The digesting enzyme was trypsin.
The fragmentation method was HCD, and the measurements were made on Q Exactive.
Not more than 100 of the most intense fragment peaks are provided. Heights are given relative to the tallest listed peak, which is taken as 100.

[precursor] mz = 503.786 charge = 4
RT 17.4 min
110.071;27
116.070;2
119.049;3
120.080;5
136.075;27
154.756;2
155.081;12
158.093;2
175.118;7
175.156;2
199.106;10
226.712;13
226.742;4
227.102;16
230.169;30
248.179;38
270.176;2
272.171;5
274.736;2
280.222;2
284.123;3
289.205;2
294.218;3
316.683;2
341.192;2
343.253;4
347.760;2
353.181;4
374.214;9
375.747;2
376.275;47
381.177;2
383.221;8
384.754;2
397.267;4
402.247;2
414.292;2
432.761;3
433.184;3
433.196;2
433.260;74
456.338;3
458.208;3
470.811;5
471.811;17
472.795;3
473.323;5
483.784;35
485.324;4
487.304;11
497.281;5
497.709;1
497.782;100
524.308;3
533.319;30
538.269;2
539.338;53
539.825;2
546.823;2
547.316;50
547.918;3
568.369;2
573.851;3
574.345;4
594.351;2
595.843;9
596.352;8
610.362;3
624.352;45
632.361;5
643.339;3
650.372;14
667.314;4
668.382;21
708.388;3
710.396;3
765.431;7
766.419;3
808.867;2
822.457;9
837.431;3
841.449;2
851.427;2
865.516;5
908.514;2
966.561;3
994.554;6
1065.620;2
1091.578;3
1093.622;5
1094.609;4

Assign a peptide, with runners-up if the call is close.
[TMT6plex]-K[TMT6plex]YDEVPGPEYK[TMT6plex]
Certainty: 0.99

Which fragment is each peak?
ion	m/z
Imm-Y	136.075
PG internal	155.081
PE-CO internal	199.106
PE internal	227.102
tag ion	230.169
y2^2	270.176
GPE internal	284.123
b1^2	294.218
y4-H2O^2	374.214
b2^2	375.747
y1	376.275
PGPE internal	381.177
y4^2	383.221
b3^2	433.260
b4^2	497.782
y2	539.338
b5^2	547.316
b6^2	595.843
b6^2 13C	596.352
b7^2	624.352
y3-H2O	650.372
y3	668.382
y4	765.431
y5	822.457
b3	865.516
a4	966.561
b4	994.554
a5	1065.620
b5	1093.622
b5 13C	1094.609

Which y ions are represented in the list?
y1, y2, y3, y4 and y5.